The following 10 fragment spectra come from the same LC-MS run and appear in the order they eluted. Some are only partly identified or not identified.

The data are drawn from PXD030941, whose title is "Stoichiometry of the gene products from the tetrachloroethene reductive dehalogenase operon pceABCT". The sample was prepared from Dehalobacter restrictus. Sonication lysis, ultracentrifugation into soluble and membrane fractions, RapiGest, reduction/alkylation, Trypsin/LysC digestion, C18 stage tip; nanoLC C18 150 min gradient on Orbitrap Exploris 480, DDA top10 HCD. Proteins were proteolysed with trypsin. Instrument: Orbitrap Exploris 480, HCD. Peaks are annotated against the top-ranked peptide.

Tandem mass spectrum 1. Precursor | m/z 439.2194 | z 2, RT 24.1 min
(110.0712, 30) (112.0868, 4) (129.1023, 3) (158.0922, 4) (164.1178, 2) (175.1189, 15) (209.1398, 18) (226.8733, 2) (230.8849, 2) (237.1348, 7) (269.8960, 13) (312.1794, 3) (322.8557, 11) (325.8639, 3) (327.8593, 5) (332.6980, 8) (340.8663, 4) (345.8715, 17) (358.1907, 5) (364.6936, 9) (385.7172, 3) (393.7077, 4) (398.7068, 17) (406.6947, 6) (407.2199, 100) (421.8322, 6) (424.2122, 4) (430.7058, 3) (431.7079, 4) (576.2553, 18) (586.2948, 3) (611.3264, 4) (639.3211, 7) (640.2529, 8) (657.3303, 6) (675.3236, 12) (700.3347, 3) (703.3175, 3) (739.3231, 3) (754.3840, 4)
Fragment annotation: 175.1189: y1 +R | 703.3175: b6 | 158.0922: y1-NH3 | 586.2948: y5-CH4SO | 657.3303: y6-CH4SO | 639.3211: b6-CH4SO | 675.3236: a6 | 407.2199: prec-CH4SO^2 | 430.7058: prec-NH3^2 | 112.0868: R-NH3 immonium
Candidate: RAM[Oxidation]QAER
Reliability: low, 60%

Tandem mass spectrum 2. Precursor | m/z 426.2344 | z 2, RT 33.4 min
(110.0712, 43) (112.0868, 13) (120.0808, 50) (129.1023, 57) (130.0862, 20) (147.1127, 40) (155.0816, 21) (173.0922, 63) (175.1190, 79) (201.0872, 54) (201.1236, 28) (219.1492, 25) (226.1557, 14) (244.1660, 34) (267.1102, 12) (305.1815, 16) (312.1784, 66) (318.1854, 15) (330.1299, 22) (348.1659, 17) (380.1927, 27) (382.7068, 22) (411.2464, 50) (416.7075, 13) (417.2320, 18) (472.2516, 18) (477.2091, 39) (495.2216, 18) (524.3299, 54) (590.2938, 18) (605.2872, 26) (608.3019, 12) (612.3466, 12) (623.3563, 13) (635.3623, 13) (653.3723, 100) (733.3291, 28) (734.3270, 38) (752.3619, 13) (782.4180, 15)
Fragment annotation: 147.1127: y1 +K | 244.1660: y2 +P | 623.3563: y5 +HEI | 312.1784: y5^2 | 495.2216: b4 | 608.3019: b5 +I | 129.1023: y1-H2O | 130.0862: y1-NH3 | 226.1557: y2-H2O | 348.1659: b3-H2O | 477.2091: b4-H2O | 590.2938: b5-H2O | 201.1236: a2 | 417.2320: prec-H2O^2 | 380.1927: int(HEI) | 110.0712: H immonium
Candidate: EVHEIPK
Reliability: high, 99%
Mass error: -0.7 ppm
Cleavages seen: 4 of 6
Source protein: Spore gernimation protein (GQ588_10090, A0A857DK32)
Taxon: Dehalobacter restrictus
Probably mixed in: AEELVHR [z=2] - 175.1190: y1 | 201.0872: b2 | 330.1299: b3 | 411.2464: y3 | 524.3299: y4 | 653.3723: y5 | 782.4180: y6

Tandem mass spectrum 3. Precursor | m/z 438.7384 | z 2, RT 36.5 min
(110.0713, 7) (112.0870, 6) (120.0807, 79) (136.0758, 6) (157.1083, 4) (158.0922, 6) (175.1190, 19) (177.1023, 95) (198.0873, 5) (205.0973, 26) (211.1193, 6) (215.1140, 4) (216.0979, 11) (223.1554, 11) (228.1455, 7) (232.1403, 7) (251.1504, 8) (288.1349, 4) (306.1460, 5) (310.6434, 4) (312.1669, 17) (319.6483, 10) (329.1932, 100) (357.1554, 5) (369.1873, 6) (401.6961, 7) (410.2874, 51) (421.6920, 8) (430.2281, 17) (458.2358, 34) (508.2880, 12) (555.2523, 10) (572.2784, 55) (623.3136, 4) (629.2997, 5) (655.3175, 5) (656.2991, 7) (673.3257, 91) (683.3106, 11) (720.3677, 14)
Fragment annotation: 175.1190: y1 +R | 232.1403: y2 +G | 508.2880: y4 +LY | 623.3136: y5 +D | 720.3677: y6 +P | 369.1873: b3 +RPD | 157.1083: y1-H2O | 158.0922: y1-NH3 | 215.1140: y2-NH3 | 430.2281: prec-NH3^2 | 112.0870: R-NH3 immonium | 136.0758: Y immonium
Candidate: RPDLYGR
Reliability: fairly high, 90%
Mass error: +1.0 ppm
Cleavages seen: 5 of 6
Source protein: N-carbamoylputrescine amidase (aguB, A0A857DIG3)
Taxon: Dehalobacter restrictus
Probably mixed in: GFTNEPGR [z=2] - 205.0973: b2 | 306.1460: b3 | 329.1932: y3 | 458.2358: y4 | 572.2784: y5 | 673.3257: y6

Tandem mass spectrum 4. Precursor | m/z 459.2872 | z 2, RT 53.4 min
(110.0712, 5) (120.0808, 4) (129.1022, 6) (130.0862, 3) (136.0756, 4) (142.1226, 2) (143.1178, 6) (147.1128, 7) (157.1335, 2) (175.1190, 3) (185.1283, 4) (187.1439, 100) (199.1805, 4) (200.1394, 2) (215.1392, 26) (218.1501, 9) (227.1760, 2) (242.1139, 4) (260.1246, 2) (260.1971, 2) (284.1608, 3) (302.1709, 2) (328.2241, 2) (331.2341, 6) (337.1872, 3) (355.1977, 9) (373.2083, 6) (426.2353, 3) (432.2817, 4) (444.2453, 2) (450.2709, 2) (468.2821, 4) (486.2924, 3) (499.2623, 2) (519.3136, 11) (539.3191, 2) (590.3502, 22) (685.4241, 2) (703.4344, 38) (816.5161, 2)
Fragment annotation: 147.1128: y1 +K | 218.1501: y2 +A | 331.2341: y3 +L | 432.2817: y4 +T | 519.3136: y5 +S | 590.3502: y6 +A | 703.4344: y7 +L | 816.5161: y8 +L | 215.1392: b2 +TL | 328.2241: b3 +L | 486.2924: b5 +AS | 129.1022: y1-H2O | 130.0862: y1-NH3 | 200.1394: y2-H2O | 685.4241: y7-H2O | 468.2821: b5-H2O | 187.1439: a2 | 157.1335: int(LA-CO) | 185.1283: int(LA) | 199.1805: int(LL-CO) | 227.1760: int(LL) | 242.1139: int(AST-H2O) | 260.1246: int(AST) | 284.1608: int(STL-H2O) | 302.1709: int(STL) | 373.2083: int(LAST)
Candidate: TLLASTLAK
Reliability: high, 99%
Mass error: +0.6 ppm
Cleavages seen: 8 of 8
Source protein: ATP-dependent Clp protease ATP-binding subunit ClpX (clpX, A0A857DL16)
Taxon: Dehalobacter restrictus

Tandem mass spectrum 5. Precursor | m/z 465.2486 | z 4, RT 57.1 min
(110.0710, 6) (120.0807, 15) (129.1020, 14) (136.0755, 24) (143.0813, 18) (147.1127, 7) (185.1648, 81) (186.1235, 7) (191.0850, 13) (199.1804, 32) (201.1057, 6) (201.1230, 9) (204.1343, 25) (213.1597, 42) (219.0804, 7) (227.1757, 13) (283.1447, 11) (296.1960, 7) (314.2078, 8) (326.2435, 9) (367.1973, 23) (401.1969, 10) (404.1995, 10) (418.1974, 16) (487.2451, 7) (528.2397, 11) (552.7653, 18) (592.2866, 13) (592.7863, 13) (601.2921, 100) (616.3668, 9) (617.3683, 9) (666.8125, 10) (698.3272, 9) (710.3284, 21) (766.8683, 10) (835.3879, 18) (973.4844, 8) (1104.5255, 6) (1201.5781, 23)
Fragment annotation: 147.1127: y1 +K | 204.1343: y2 +G | 367.1973: y3 +Y | 973.4844: y8 | 487.2451: y8^2 | 1104.5255: y9 +M | 552.7653: y9^2 | 1201.5781: y10 +P | 601.2921: y10^2 | 401.1969: y10^3 | 666.8125: y11^2 +M | 710.3284: y12^2 +S | 766.8683: y13^2 +L | 213.1597: b2 +IV | 326.2435: b3 +I | 129.1020: y1-H2O | 186.1235: y2-H2O | 592.2866: y10-H2O^2 | 185.1648: a2 | 191.0850: int(SM-CO) | 199.1804: int(IL-CO) | 201.1230: int(LS) | 219.0804: int(SM) | 227.1757: int(IL) | 296.1960: int(ILS-H2O) | 314.2078: int(ILS) | 698.3272: int(PMSRPE) | 110.0710: H immonium | 136.0755: Y immonium | 592.7863: y10-H2O^2 isotope
Candidate: IVILSMPMSRPEHYGK
Reliability: high, 99%
Mass error: +0.6 ppm
Cleavages seen: 10 of 15
Source protein: AMMECR1 domain-containing protein (Q6EXA5)
Taxon: Dehalobacter restrictus

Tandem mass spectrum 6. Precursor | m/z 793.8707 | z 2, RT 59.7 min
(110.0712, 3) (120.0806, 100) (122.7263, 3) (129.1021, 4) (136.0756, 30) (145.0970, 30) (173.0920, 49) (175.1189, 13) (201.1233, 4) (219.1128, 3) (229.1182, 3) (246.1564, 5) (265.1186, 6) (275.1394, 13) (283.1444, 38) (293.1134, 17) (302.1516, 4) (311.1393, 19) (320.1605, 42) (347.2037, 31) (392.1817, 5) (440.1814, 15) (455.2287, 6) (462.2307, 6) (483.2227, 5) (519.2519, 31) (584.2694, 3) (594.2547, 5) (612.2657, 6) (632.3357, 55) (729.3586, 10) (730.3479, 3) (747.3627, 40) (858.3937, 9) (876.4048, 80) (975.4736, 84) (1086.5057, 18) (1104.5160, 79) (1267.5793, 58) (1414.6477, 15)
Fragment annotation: 175.1189: y1 +R | 246.1564: y2 +A | 347.2037: y3 +T | 462.2307: y4 +D | 519.2519: y5 +G | 632.3357: y6 +L | 747.3627: y7 +D | 876.4048: y8 +E | 975.4736: y9 +V | 1104.5160: y10 +E | 1267.5793: y11 +Y | 1414.6477: y12 +F | 173.0920: b2 +TA | 320.1605: b3 +F | 483.2227: b4 +Y | 612.2657: b5 +E | 729.3586: y7-H2O | 858.3937: y8-H2O | 1086.5057: y10-H2O | 302.1516: b3-H2O | 594.2547: b5-H2O | 145.0970: a2 | 455.2287: a4 | 584.2694: a5 | 201.1233: int(EV-CO) | 219.1128: int(AF) | 229.1182: int(EV) | 265.1186: int(YE-CO) | 283.1444: int(FY-CO) | 293.1134: int(YE) | 311.1393: int(FY) | 392.1817: int(YEV) | 440.1814: int(FYE) | 120.0806: F immonium | 136.0756: Y immonium
Candidate: TAFYEVEDLGDTAR
Reliability: high, 99%
Mass error: +0.5 ppm
Cleavages seen: 12 of 13
Source protein: Deoxyuridine 5'-triphosphate nucleotidohydrolase (dut, A0A857DH53)
Taxon: Dehalobacter restrictus

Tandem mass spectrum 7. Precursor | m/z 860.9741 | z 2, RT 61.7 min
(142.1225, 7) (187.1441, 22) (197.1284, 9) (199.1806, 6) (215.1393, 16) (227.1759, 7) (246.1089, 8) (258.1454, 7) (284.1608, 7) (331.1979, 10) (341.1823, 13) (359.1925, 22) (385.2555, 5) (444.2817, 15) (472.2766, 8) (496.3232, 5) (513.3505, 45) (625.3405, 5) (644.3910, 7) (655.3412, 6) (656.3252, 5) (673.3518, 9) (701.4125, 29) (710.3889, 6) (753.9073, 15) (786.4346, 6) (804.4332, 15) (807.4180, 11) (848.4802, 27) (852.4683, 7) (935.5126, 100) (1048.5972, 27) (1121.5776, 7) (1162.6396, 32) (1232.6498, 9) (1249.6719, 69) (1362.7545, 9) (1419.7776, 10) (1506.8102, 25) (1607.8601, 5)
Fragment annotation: 513.3505: y4 | 644.3910: y5 +M | 701.4125: y6 +G | 848.4802: y7 +F | 935.5126: y8 +S | 1048.5972: y9 +I | 1162.6396: y10 +N | 1249.6719: y11 +S | 625.3405: y11^2 | 1362.7545: y12 +L | 1419.7776: y13 +G | 710.3889: y13^2 | 1506.8102: y14 +S | 753.9073: y14^2 | 1607.8601: y15 +T | 804.4332: y15^2 | 215.1393: b2 +IT | 359.1925: b4 +SG | 472.2766: b5 +L | 673.3518: b7 +SN | 786.4346: b8 +I | 496.3232: y4-NH3 | 1232.6498: y11-NH3 | 197.1284: b2-H2O | 284.1608: b3-H2O | 341.1823: b4-H2O | 655.3412: b7-H2O | 656.3252: b7-NH3 | 187.1441: a2 | 331.1979: a4 | 444.2817: a5 | 852.4683: prec-NH3^2 | 246.1089: int(TSG) | 258.1454: int(SGL)
Candidate: ITSGLSNISFGMPLRK
Reliability: high, 99%
Mass error: -0.3 ppm
Cleavages seen: 12 of 15
Source protein: Methyltetrahydrofolate cobalamin methyltransferase (GQ588_00950, A0A857DDM9)
Taxon: Dehalobacter restrictus

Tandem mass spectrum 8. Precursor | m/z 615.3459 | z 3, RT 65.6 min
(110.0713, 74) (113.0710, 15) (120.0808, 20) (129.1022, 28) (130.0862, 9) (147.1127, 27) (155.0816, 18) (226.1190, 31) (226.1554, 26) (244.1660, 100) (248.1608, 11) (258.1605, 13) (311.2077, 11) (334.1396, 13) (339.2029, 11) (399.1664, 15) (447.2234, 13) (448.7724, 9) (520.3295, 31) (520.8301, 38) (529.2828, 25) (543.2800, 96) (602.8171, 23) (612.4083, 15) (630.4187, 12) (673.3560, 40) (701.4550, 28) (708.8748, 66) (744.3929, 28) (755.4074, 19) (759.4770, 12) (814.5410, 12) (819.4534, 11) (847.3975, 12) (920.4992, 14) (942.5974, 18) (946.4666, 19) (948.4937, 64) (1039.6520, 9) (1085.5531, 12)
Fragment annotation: 147.1127: y1 +K | 244.1660: y2 +P | 612.4083: y6 | 759.4770: y7 +F | 448.7724: y8^2 +H | 819.4534: b7 | 948.4937: b8 +E | 1085.5531: b9 +H | 543.2800: b9^2 | 673.3560: b11^2 +FI | 708.8748: b12^2 +A | 744.3929: b13^2 +A | 129.1022: y1-H2O | 130.0862: y1-NH3 | 226.1554: y2-H2O | 920.4992: a8 | 110.0713: H immonium | 120.0808: F immonium
Candidate: LFRPFSAEHFIAALPK
Reliability: high, 99%
Mass error: +0.8 ppm
Cleavages seen: 9 of 15
Source protein: Pyruvate:ferredoxin oxidoreductase (nifJ, A0A857DFJ8)
Taxon: Dehalobacter restrictus
Probably mixed in: GMPGAIAVLAVTK [z=2] - 248.1608: y2 | 630.4187: y6 | 701.4550: y7 | 814.5410: y8 | 942.5974: y10 | 1039.6520: y11

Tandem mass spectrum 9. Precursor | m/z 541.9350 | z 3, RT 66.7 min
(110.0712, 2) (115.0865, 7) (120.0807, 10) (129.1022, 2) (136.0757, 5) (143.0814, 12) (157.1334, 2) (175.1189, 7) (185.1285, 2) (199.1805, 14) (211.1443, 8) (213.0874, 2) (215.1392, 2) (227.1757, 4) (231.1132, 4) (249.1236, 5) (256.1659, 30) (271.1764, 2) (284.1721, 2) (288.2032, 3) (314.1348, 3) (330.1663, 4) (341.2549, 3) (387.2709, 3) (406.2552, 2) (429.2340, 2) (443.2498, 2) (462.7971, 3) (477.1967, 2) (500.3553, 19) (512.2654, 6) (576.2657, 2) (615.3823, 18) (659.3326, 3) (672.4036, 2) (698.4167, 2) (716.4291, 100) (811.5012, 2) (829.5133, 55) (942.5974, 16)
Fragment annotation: 284.1721: y2 +HK | 512.2654: y4 +PM | 659.3326: y5 +F | 330.1663: y5^2 | 129.1022: y1-H2O | 249.1236: a2 | 110.0712: H immonium | 120.0807: F immonium | 136.0757: Y immonium
Candidate: EFPDTYVIFPMHK
Reliability: fairly high, 90%
Mass error: +1.8 ppm
Cleavages seen: 3 of 12
Source protein: UDP-N-acetylglucosamine 2-epimerase (non-hydrolyzing) (GQ588_14350, A0A857DL98)
Taxon: Dehalobacter restrictus
Probably mixed in: AALITDLVIR [z=2] - 143.0814: b2 | 175.1189: y1 | 256.1659: b3 | 288.2032: y2 | 387.2709: y3 | 500.3553: y4 | 615.3823: y5 | 716.4291: y6 | 829.5133: y7 | 942.5974: y8

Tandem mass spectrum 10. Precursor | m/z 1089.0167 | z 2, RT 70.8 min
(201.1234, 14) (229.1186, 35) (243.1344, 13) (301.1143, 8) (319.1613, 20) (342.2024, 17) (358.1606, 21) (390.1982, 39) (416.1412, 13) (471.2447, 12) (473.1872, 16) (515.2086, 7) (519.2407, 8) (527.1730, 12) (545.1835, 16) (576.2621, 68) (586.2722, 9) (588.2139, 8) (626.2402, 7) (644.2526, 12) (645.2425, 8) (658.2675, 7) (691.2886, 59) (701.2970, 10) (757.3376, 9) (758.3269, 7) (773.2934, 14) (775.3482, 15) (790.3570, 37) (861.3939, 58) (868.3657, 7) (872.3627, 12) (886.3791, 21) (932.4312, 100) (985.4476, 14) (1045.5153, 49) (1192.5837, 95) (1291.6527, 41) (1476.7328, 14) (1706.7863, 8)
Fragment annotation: 319.1613: y3 +GDK | 390.1982: y4 +A | 519.2407: y5 +E | 576.2621: y6 +G | 691.2886: y7 +D | 790.3570: y8 +V | 861.3939: y9 +A | 932.4312: y10 +A | 1045.5153: y11 +I | 1192.5837: y12 +F | 1291.6527: y13 +V | 1476.7328: y15 +GQ | 1706.7863: y17 +DD | 229.1186: b2 +ID | 342.2024: b3 +I | 471.2447: b4 +E | 586.2722: b5 +D | 701.2970: b6 +D | 758.3269: b7 +G | 886.3791: b8 +Q | 985.4476: b9 +V | 868.3657: b8-H2O | 201.1234: a2 | 243.1344: int(IE) | 301.1143: int(DGQ) | 358.1606: int(DIE) | 416.1412: int(DDGQ) | 473.1872: int(DIED)
Candidate: IDIEDDGQVFIAAVDGEAGDK
Reliability: high, 99%
Mass error: +0.8 ppm
Cleavages seen: 17 of 20
Source protein: Polyribonucleotide nucleotidyltransferase (pnp, A0A857DHG3)
Taxon: Dehalobacter restrictus